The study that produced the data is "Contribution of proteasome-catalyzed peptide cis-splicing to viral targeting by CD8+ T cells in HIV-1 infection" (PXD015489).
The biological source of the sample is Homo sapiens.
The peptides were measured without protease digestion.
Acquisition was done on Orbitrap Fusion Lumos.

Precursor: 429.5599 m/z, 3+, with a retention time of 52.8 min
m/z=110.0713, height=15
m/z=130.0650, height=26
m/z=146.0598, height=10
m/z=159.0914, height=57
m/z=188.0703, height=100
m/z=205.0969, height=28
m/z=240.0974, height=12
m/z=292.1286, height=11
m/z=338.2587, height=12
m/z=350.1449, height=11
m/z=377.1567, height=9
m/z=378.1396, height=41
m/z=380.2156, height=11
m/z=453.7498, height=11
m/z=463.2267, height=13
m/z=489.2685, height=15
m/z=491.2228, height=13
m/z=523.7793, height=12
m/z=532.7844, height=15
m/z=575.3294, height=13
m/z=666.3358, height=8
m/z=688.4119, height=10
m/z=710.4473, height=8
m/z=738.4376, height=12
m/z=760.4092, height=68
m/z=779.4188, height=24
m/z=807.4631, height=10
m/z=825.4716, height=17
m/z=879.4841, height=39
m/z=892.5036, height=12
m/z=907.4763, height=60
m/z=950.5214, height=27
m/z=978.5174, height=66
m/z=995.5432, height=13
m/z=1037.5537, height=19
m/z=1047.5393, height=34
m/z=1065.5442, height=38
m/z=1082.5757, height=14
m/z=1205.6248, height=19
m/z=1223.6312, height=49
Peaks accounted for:
| m/z | ion |
|---|---|
| 110.0713 | imm. H |
| 159.0914 | imm. W |
| 205.0969 | y1 |
| 240.0974 | b2-H2O |
| 292.1286 | y2 |
| 377.1567 | b3-H2O |
| 378.1396 | b3-NH3 |
| 380.2156 | b6-H2O^2+ |
| 453.7498 | b7-H2O^2+ |
| 489.2685 | b8-H2O^2+ |
| 491.2228 | b4-NH3 |
| 532.7844 | b9-H2O^2+ |
| 666.3358 | y5 |
| 760.4092 | b6-NH3 |
| 779.4188 | y6 |
| 892.5036 | y7 |
| 907.4763 | b7-NH3 |
| 978.5174 | b8-NH3 |
| 995.5432 | b8 |
| 1065.5442 | b9-NH3 |
| 1082.5757 | b9 |
Suggested sequence: QEHILRFASW (near certain)
Modifications: none; Theoretical neutral mass: 1285.6568 Da; Error: +0.9 ppm; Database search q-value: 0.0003; Protein match: Transcription intermediary factor 1-beta (TRIM28, Q13263); Taxon: Homo sapiens; Neutral mass: 1285.658 Da